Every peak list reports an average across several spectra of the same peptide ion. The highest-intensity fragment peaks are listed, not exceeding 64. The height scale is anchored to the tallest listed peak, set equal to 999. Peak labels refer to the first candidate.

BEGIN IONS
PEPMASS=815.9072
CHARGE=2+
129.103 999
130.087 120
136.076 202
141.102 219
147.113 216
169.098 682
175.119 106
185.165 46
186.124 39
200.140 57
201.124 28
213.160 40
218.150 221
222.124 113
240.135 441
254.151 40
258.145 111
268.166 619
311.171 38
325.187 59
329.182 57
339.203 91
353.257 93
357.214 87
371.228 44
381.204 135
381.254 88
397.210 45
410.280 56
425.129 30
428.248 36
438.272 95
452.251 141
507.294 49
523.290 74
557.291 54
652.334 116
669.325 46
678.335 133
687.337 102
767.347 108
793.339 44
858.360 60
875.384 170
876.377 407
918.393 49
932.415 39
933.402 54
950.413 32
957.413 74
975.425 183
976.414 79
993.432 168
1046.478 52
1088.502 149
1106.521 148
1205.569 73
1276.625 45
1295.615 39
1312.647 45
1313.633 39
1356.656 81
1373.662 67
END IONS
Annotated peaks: 147.113 is y1 +K, 218.150 is y2 +A, 381.204 is y3 +Y, 452.251 is y4 +A, 523.290 is y5 +A, 652.334 is y6 +E, 767.347 is y7 +D, 1106.521 is y10 +L(diox)GH, 1205.569 is y11 +V, 1276.625 is y12 +A, 1373.662 is y13 +P, 687.337 is y13 2+, 258.145 is b2 +EK, 129.103 is y1-H2O, 130.087 is y1-NH3, 200.140 is y2-H2O, 201.124 is y2-NH3, 1088.502 is y10-H2O, 1356.656 is y13-NH3, 678.335 is y13-H2O 2+, 240.135 is b2-H2O, 507.294 is b5-H2O, 268.166 is int. PAV, 136.076 is Y immonium
Rank 1: EKPAVL(diox)GHDEAAYAK, probability 99%
Molecular formula: C71H111N19O25; Calculated mass: 1629.7998 Da; Matched intensity: 54%

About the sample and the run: The sample analysed here came from Escherichia coli. Spectra were acquired by HCD fragmentation.